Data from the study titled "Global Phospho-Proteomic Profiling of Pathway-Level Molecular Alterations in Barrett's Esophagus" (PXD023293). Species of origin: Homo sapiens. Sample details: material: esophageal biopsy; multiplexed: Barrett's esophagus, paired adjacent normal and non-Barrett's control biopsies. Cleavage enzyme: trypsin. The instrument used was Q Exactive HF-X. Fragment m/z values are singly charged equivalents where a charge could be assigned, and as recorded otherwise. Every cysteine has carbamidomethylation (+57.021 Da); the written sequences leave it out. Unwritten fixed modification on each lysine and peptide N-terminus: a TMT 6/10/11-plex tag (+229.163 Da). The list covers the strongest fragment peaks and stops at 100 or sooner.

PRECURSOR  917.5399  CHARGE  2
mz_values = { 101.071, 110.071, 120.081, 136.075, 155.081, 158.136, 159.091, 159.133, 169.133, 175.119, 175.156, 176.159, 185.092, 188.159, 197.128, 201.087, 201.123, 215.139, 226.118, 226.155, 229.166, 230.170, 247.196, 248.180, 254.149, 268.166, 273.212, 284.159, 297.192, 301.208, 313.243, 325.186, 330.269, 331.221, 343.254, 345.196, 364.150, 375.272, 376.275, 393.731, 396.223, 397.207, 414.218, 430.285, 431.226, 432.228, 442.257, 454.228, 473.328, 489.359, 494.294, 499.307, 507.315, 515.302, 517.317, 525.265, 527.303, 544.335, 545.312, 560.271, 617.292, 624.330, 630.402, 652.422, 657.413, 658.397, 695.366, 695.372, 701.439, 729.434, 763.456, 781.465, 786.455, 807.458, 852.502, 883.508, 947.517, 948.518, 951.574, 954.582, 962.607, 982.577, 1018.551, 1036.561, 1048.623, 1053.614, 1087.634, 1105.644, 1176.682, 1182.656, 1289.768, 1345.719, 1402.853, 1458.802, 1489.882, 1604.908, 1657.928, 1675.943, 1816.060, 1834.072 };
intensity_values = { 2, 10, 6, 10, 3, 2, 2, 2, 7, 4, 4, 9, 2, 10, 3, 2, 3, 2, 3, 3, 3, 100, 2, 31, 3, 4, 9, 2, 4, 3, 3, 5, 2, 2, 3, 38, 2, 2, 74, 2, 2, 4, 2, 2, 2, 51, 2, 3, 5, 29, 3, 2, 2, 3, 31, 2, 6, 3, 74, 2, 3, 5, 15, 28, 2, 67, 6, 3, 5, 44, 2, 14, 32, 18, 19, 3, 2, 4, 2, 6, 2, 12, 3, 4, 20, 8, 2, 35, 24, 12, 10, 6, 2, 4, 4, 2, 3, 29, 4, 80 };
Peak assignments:
- y1, 376.275
- y2, 489.359
- y3, 652.422
- y4, 781.465
- y5, 852.502
- y6, 951.574
- y7, 1048.623
- y8, 1105.644
- y9, 1176.682
- y10, 1289.768
- y11, 1402.853
- y12, 1489.882
- b1, 345.196
- b2, 432.228
- b3, 545.312
- b4, 658.397
- b5, 729.434
- b6, 786.455
- b7, 883.508
- b8, 982.577
- b9, 1053.614
- b10, 1182.656
- b11, 1345.719
- b12, 1458.802
- y4-H2O, 763.456
- y8-H2O, 1087.634
- b2-H2O, 414.218
- b3-H2O, 527.303
- a3, 517.317
- a4, 630.402
- a5, 701.439
- a8, 954.582
- prec, 1834.072
- internal-GP, 155.081
- internal-PV-CO, 169.133
- internal-PV, 197.128
- internal-AE, 201.087
- internal-SL, 201.123
- internal-AGP, 226.118
- internal-GPV, 254.149
- internal-PVA, 268.166
- internal-AGPV, 325.186
- internal-AEY, 364.150
- internal-PVAE, 397.207
- internal-PVAEY, 560.271
- immonium Y, 136.075
- whole tag, 230.170
Likeliest peptide: DSLLAGPVAEYLK (very high, 99%)
Mods: only the fixed ones | Molecular formula: C79[13C]8H142N16[15N]2O24 | Bond coverage: 12 of 12 | Protein's organism: Homo sapiens | Neutral mass: 1833.065 Da | Peptide ends: one end was not made by the enzyme